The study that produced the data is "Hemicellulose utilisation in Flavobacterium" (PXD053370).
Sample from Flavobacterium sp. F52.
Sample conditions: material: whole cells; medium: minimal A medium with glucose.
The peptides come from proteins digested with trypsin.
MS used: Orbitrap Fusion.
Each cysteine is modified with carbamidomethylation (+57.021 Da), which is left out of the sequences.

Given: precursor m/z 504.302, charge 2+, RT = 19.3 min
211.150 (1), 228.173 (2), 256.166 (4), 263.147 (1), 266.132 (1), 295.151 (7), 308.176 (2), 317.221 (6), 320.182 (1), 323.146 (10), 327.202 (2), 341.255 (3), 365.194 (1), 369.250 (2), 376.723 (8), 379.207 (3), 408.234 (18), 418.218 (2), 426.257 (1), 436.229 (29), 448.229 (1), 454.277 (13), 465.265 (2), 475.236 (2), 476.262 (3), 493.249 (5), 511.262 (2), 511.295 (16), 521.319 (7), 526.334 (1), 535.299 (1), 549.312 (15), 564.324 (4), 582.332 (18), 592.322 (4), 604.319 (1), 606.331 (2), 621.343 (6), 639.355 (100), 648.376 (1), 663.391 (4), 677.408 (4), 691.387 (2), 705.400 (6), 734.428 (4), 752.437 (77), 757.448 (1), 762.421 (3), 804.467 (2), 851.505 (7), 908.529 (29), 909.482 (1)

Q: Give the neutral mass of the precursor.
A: Computed: 1006.589 Da. Method: (m/z − 1.00728) × 2.

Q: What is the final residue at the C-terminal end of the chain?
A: Residue: lysine (K).

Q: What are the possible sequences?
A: VGVLGAGHLGK [confident, 99%]

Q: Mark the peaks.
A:
a3: 228.173
b3: 256.166
y3: 317.221
y7++: 320.182
int GAGH: 323.146
int GVLG: 327.202
a4: 341.255
int GHLG: 365.194
b4: 369.250
y8++: 376.723
int AGHL: 379.207
y9++: 426.257
y4: 454.277
y5: 511.295
y6: 582.332
y7: 639.355
a8: 663.391
b8: 691.387
y8: 752.437
b9: 804.467
y9: 851.505
y10: 908.529

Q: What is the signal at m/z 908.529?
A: The identity of the m/z 908.529 peak is y10: the last 10 residues (GVLGAGHLGK), charge 1+.

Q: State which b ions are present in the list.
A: b3, b4, b8 and b9.

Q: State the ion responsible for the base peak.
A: Identity of m/z 639.355: y7 - the last 7 residues (GAGHLGK), charge 1+.

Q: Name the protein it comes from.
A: Gfo/Idh/MocA family oxidoreductase (EJB19_08410, A0AA94F4J6, Flavobacterium columnare), residues 4 to 14 (not unique: other genes encoding it, 5).